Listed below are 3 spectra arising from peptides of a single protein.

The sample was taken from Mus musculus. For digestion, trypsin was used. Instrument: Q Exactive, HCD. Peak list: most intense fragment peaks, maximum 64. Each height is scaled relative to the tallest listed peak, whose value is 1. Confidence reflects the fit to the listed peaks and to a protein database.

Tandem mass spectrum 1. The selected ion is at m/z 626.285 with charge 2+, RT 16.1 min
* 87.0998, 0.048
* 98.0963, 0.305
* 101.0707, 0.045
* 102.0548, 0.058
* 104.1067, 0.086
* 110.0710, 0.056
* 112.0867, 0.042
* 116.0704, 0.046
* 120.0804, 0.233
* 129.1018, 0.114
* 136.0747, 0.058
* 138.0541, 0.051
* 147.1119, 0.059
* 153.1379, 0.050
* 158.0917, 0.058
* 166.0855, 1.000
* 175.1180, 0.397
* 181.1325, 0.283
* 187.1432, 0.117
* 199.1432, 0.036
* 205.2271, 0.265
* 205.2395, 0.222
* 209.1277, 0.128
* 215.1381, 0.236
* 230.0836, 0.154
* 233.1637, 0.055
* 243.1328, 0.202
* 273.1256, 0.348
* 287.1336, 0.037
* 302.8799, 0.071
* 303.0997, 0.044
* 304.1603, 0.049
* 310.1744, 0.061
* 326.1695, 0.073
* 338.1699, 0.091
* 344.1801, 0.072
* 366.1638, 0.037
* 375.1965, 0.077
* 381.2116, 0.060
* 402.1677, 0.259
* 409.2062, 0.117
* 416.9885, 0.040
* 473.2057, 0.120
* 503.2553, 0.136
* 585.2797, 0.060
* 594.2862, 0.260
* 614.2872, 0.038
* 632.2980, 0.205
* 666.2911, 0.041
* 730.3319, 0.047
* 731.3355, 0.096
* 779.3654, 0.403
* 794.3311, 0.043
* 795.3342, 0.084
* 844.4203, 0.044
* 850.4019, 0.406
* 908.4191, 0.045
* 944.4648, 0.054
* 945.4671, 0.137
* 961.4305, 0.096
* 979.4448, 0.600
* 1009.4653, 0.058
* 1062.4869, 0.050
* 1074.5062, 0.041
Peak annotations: 175.1180 y1 +R, 304.1603 y2 +E, 375.1965 y3 +A, 503.2553 y4 +Q, 632.2980 y5 +E, 779.3654 y6 +F, 850.4019 y7 +A, 979.4448 y8 +E, 273.1256 b2 +[Delta:H(2)C(2)]-VM[Oxidation], 402.1677 b3 +E, 473.2057 b4 +A, 158.0917 y1-NH3, 287.1336 y2-NH3, 614.2872 y5-H2O, 961.4305 y8-H2O, 1062.4869 y9-CH4SO, 209.1277 b2-CH4SO, 338.1699 b3-CH4SO, 409.2062 b4-CH4SO, 98.0963 a1, 594.2862 p-CH4SO^2, 101.0707 imm Q, 102.0548 imm E, 112.0867 imm R-NH3, 120.0804 imm F
Proposed peptide: [Delta:H(2)C(2)]-VM[Oxidation]EAFEQAER
Certainty: 0.90
Could also be: none close

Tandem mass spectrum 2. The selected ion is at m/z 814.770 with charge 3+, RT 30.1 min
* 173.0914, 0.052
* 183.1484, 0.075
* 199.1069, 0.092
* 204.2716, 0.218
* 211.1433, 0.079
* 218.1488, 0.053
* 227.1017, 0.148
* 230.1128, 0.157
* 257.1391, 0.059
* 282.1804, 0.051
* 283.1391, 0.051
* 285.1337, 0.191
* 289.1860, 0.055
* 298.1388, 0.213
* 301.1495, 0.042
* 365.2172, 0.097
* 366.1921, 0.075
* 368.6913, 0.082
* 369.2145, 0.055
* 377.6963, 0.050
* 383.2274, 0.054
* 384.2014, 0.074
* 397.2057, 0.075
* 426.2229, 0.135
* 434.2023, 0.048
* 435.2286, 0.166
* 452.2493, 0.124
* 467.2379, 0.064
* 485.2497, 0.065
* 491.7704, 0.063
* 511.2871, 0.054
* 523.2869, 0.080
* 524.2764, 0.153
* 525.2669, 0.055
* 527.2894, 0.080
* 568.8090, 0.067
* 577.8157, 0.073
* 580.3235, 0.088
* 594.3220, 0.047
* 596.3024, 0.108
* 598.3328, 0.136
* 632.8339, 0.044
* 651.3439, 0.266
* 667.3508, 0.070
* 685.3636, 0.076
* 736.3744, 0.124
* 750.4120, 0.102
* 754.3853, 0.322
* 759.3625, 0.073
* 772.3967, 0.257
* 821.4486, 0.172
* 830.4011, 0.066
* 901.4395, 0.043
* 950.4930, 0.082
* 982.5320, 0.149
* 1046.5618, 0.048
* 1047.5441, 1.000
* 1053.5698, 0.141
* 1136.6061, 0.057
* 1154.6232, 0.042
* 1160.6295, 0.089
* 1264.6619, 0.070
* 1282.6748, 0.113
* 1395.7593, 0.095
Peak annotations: 218.1488 y2 +AK, 289.1860 y3 +A, 452.2493 y4 +Y, 523.2869 y5 +A, 594.3220 y6 +A, 651.3439 y7 +G, 750.4120 y8 +V, 821.4486 y9 +A, 950.4930 y10 +Q[Deamidated], 1047.5441 y11 +P, 524.2764 y11^2, 1160.6295 y12 +I, 285.1337 b2 +HF, 384.2014 b3 +V, 485.2497 b4 +T, 598.3328 b5 +I, 685.3636 b6 +S, 772.3967 b7 +S, 435.2286 b8^2 +P, 982.5320 b9 +L, 491.7704 b9^2, 1053.5698 b10 +A, 527.2894 b10^2, 1154.6232 b11 +T, 577.8157 b11^2, 1282.6748 b12 +Q, 1395.7593 b13 +I, 366.1921 b3-H2O, 467.2379 b4-H2O, 580.3235 b5-H2O, 667.3508 b6-H2O, 754.3853 b7-H2O, 377.6963 b7-H2O^2, 426.2229 b8-H2O^2, 1136.6061 b11-H2O, 568.8090 b11-H2O^2, 1264.6619 b12-H2O, 632.8339 b12-H2O^2, 257.1391 a2, 173.0914 AT internal, 183.1484 PL-CO internal, 199.1069 PQ[Deamidated]-CO internal, 211.1433 PL internal, 227.1017 PQ[Deamidated] internal, 230.1128 TQ internal, 282.1804 PLA internal, 283.1391 ATQ-H2O internal, 298.1388 PQ[Deamidated]A internal, 301.1495 ATQ internal, 369.2145 SPLA internal, 383.2274 PLAT internal, 397.2057 PQ[Deamidated]AV internal, 511.2871 PLATQ internal, 525.2669 PQ[Deamidated]AVGA internal
Proposed peptide: HFVTISSPLATQIPQ[Deamidated]AVGAAYAAK
Certainty: 0.99
Could also be: none close

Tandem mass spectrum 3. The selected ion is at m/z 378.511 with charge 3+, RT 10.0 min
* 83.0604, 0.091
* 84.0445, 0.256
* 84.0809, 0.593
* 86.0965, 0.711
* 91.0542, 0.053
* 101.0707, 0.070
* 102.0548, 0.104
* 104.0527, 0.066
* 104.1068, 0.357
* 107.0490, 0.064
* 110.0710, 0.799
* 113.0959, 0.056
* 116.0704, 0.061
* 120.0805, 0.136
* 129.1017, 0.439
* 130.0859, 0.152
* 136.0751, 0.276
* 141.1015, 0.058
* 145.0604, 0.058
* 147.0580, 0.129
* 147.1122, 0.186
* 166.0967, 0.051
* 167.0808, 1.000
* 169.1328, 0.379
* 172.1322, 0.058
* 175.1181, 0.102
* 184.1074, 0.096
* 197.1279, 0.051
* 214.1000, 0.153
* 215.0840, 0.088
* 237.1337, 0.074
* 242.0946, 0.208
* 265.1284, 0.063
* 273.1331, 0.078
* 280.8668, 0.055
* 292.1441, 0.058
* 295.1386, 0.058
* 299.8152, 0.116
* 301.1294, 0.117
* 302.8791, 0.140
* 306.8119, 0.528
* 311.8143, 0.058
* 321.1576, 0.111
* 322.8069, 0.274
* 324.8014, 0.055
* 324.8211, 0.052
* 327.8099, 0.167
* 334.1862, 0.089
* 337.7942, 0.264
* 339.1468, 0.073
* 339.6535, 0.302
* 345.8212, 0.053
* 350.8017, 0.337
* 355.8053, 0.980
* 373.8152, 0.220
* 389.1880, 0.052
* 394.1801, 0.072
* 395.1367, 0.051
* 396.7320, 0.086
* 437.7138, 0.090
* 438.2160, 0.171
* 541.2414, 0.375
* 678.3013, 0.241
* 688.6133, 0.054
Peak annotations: 147.1122 y1 +K, 321.1576 y2 +C[Propionamide], 541.2414 y4 +YG, 678.3013 y5 +H, 339.6535 y5^2, 389.1880 y6^2 +V, 437.7138 y7^2 +P, 292.1441 y7^3, 129.1017 y1-H2O, 130.0859 y1-NH3, 242.0946 b2-H2O, 339.1468 b3-H2O, 438.2160 b4-H2O, 101.0707 a1, 334.1862 PVH internal, 395.1367 YGC[Propionamide] internal, 84.0445 imm Q-NH3, 84.0809 imm K-NH3, 104.0527 imm M, 110.0710 imm H, 136.0751 imm Y
Proposed peptide: QMPVHYGC[Propionamide]K
Certainty: 0.90
Could also be: none close

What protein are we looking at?
2-oxoisovalerate dehydrogenase subunit alpha, mitochondrial (Bckdha, P50136).

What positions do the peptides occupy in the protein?
QMPVHYGCK (187-195), HFVTISSPLATQIPQAVGAAYAAK (198-221), VMEAFEQAER (387-396).

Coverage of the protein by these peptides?
Together they cover 43 out of 442 residues (10%).